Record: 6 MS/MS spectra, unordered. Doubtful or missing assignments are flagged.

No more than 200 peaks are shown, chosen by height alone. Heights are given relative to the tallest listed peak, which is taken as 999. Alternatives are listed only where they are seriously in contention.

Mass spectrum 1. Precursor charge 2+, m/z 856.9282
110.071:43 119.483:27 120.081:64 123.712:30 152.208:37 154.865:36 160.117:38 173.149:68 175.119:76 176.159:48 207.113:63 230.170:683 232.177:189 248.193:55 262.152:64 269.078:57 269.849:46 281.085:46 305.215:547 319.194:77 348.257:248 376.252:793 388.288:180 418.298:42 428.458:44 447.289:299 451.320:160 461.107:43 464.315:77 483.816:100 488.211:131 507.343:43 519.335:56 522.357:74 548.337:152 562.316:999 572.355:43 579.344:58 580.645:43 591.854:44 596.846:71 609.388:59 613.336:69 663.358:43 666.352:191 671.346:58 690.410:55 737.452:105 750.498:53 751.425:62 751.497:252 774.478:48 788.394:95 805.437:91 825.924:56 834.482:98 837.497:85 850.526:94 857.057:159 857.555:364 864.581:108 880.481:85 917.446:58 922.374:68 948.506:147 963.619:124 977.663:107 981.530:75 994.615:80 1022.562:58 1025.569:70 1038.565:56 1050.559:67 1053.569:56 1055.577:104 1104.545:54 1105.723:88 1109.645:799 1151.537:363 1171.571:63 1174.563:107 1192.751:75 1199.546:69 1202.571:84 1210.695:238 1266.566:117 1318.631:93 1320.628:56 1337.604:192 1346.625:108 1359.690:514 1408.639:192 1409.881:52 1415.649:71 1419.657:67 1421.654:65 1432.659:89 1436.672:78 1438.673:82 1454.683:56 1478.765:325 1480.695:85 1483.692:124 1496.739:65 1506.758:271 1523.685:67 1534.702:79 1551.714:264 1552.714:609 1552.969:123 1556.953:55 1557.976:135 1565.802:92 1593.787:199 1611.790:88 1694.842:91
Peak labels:
* 1151.537 = y7+
* 1266.566 = y8+
* 1337.604 = y9+
* 376.252 = b1+
* 447.289 = b2+
* 562.316 = b3+
* 994.615 = b4+
* 1109.645 = b5+
* 1210.695 = b6+
* 1359.690 = b7+
* 1506.758 = b8+
* 1593.787 = b9+
* 596.846 = b6-H2O++
* 671.346 = b7-H2O++
* 788.394 = b9-H2O++
* 348.257 = a1+
* 1478.765 = a8+
* 1565.802 = a9+
* 120.081 = imm F
* 305.215 = intact tag
Peptide matches:
* [+304.2071]-AADK[+304.2071]DTC[+45.9877]FST (prob. 90%)
Neutral mass: 1711.842 Da

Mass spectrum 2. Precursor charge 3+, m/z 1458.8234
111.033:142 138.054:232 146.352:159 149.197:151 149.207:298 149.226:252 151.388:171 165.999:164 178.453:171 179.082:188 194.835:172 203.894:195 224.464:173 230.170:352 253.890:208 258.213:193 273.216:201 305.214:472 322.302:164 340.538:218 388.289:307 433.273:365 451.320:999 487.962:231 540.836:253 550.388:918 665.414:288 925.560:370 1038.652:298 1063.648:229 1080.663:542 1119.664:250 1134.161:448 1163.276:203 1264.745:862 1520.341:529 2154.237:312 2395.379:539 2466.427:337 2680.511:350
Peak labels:
* 451.320 = y1+
* 550.388 = y2+
* 665.414 = y3+
* 925.560 = y5+
* 1038.652 = y6+
* 433.273 = b1+
* 1080.663 = b5+
* 540.836 = b5++
* 1264.745 = b7+
* 1063.648 = b5-NH3+
* 305.214 = intact tag
Peptide matches:
* [TMTpro]-QGASK[TMTpro]PSK[TMTpro]PTEEIQAVDTQEAPEIFLDVK[TMTpro] selected as M+2 (prob. 90%)
Neutral mass: 4373.448 Da (M+2 peak)

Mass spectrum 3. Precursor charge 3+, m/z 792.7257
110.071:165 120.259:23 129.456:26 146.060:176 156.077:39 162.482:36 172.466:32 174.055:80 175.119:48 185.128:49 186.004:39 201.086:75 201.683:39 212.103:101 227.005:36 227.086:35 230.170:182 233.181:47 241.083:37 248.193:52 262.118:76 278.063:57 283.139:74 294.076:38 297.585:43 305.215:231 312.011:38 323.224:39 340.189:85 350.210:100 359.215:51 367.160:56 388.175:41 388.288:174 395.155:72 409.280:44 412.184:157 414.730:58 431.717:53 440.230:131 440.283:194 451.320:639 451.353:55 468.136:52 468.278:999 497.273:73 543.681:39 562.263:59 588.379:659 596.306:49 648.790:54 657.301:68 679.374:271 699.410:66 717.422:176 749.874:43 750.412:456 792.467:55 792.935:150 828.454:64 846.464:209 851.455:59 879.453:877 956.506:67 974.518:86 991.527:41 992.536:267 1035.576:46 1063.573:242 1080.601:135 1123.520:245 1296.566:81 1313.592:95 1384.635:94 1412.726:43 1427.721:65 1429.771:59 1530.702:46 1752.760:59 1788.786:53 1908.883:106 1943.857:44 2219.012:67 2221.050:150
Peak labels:
* 451.320 = y1+
* 588.379 = y2+
* 717.422 = y3+
* 359.215 = y3++
* 846.464 = y4+
* 974.518 = y5+
* 1123.520 = y6+
* 562.263 = y6++
* 1313.592 = y7+
* 657.301 = y7++
* 1384.635 = y8+
* 1908.883 = y13+
* 468.278 = b1+
* 679.374 = b3+
* 750.412 = b4+
* 879.453 = b5+
* 992.536 = b6+
* 1063.573 = b7+
* 1530.702 = b10+
* 1788.786 = b12+
* 699.410 = y3-H2O+
* 350.210 = y3-H2O++
* 828.454 = y4-H2O+
* 414.730 = y4-H2O++
* 956.506 = y5-H2O+
* 1296.566 = y7-NH3+
* 648.790 = y7-NH3++
* 440.283 = a1+
* 851.455 = a5+
* 1035.576 = a7+
* 185.128 = internal-LA
* 201.086 = internal-AE
* 212.103 = internal-PN
* 262.118 = internal-AW[+3.9949]
* 278.063 = internal-C[+45.9877]Q
* 283.139 = internal-PNA
* 412.184 = internal-PNAE
* 468.136 = internal-W[+3.9949]C[+45.9877]Q
* 596.306 = internal-PNAELA
* 110.071 = imm H
* 305.215 = intact tag
Peptide matches:
* [+304.2071]-YPNAELAW[+3.9949]C[+45.9877]QEEHK[+304.2071] (prob. 40%)
Neutral mass: 2375.155 Da

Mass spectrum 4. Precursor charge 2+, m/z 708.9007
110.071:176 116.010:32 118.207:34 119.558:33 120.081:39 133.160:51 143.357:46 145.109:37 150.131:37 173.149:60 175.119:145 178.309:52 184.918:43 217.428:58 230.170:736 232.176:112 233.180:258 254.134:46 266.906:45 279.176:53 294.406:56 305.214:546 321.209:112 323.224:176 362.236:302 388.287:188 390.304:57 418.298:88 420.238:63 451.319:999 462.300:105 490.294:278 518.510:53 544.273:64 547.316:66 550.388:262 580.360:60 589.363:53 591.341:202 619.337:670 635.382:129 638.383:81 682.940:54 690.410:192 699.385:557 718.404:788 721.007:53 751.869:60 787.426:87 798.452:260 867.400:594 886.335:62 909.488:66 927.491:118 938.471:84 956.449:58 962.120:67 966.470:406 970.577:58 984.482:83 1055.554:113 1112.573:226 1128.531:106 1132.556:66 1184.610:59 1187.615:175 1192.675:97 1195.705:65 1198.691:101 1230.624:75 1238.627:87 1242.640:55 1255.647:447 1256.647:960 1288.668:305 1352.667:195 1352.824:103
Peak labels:
* 451.319 = y1+
* 550.388 = y2+
* 699.385 = y3+
* 798.452 = y4+
* 927.491 = y5+
* 1055.554 = y6+
* 362.236 = b1+
* 490.294 = b2+
* 619.337 = b3+
* 718.404 = b4+
* 867.400 = b5+
* 966.470 = b6+
* 909.488 = y5-H2O+
* 462.300 = a2+
* 591.341 = a3+
* 690.410 = a4+
* 938.471 = a6+
* 305.214 = intact tag
Peptide matches:
* [+304.2071]-GQEVC[+45.9877]VK[+304.2071] (prob. 75%)
Neutral mass: 1415.787 Da

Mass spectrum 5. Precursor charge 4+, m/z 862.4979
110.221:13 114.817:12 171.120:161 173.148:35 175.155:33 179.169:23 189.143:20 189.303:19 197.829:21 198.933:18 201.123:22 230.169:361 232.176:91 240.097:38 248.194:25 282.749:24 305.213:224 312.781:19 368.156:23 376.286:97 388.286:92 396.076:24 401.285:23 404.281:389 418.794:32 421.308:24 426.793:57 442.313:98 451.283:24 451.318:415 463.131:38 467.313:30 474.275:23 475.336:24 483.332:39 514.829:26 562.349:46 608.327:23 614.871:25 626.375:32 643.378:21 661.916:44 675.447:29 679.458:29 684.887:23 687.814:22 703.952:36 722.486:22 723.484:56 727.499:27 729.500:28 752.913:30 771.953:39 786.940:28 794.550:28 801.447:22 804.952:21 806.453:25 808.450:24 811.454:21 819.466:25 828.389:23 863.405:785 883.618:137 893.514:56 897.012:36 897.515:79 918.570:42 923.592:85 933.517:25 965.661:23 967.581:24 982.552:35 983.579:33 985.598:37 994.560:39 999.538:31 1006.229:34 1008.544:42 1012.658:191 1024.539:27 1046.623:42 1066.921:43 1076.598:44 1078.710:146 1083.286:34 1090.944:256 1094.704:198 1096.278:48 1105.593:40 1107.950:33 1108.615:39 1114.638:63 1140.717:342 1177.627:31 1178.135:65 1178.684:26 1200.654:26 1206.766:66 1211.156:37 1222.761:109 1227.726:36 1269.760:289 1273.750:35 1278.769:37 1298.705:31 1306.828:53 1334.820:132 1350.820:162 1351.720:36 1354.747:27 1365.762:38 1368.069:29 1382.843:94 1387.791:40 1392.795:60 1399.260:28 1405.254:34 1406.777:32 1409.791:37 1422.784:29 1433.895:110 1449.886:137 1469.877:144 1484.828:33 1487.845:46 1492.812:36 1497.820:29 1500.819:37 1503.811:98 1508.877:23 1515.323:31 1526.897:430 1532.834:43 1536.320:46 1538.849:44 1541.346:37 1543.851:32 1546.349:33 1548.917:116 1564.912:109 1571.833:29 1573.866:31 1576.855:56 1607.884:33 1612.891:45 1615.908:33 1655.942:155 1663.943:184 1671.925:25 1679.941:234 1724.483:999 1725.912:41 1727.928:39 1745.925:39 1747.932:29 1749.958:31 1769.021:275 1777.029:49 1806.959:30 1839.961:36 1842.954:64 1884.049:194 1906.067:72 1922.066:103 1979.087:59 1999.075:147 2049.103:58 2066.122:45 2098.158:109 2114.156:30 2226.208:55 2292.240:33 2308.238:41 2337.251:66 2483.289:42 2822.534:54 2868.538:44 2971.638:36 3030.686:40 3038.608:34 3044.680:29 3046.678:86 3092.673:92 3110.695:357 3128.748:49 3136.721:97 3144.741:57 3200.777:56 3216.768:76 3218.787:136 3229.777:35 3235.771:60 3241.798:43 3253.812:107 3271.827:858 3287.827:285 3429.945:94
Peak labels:
* 451.318 = y1+
* 883.618 = y2+
* 442.313 = y2++
* 1012.658 = y3+
* 1140.717 = y4+
* 1269.760 = y5+
* 1382.843 = y6+
* 1469.877 = y7+
* 1526.897 = y8+
* 1655.942 = y9+
* 1769.021 = y10+
* 1884.049 = y11+
* 1999.075 = y12+
* 2098.158 = y13+
* 2226.208 = y14+
* 1178.135 = y15++
* 562.349 = y4-NH3++
* 626.375 = y5-H2O++
* 1508.877 = y8-H2O+
* 819.466 = y9-H2O++
* 933.517 = y11-H2O++
* 2337.251 = y15-H2O+
* 305.213 = intact tag
Peptide matches:
* [TMTpro]-IK[TMTpro]LEQ[Deamidated]QVDDLEGSLEQEK[TMTpro]K[TMTpro] (prob. 50%)
* [TMTpro]-IK[TMTpro]LEQQ[Deamidated]VDDLEGSLEQEK[TMTpro]K[TMTpro] (prob. 35%)
Neutral mass: 3445.962 Da

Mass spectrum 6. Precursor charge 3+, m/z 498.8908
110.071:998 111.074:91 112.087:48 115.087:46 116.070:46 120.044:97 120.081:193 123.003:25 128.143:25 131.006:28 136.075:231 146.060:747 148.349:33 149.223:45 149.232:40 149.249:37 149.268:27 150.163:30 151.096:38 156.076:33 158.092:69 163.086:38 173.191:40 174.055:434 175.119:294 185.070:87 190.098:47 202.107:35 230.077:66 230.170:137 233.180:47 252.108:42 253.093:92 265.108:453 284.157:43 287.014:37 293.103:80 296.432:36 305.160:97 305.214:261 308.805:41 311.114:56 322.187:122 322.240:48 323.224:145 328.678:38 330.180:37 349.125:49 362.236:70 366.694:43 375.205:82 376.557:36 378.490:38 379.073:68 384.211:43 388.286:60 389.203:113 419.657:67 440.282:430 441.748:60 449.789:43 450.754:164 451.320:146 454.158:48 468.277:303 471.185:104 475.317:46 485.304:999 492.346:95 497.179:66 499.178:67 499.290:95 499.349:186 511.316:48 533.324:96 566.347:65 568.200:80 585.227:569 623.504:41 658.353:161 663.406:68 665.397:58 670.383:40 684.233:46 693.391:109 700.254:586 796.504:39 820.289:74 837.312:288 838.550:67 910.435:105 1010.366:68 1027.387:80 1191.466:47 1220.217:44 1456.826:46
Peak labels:
* 175.119 = y1+
* 322.187 = y2+
* 471.185 = y3+
* 585.227 = y4+
* 700.254 = y5+
* 837.312 = y6+
* 1027.387 = y7+
* 468.277 = b1+
* 658.353 = b2+
* 910.435 = b4+
* 158.092 = y1-NH3+
* 305.160 = y2-NH3+
* 454.158 = y3-NH3+
* 568.200 = y4-NH3+
* 820.289 = y6-NH3+
* 1010.366 = y7-NH3+
* 389.203 = b3-H2O++
* 440.282 = a1+
* 230.077 = internal-DN
* 253.093 = internal-HD
* 379.073 = internal-DNC[+45.9877]
* 110.071 = imm H
* 112.087 = imm R-NH3
* 120.081 = imm F
* 136.075 = imm Y
* 305.214 = intact tag
* 111.074 = imm H M+1
Peptide matches:
* [+304.2071]-YW[+3.9949]HDNC[+45.9877]FR (prob. 40%)
Neutral mass: 1493.651 Da

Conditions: Sampled organism(s): Mus musculus. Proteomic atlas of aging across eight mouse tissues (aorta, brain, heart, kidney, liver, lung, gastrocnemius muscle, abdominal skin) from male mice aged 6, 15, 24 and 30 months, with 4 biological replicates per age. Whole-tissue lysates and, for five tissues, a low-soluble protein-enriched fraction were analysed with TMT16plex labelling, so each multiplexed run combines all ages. Proteolysis: trypsin. The instrument used was Orbitrap Fusion Lumos.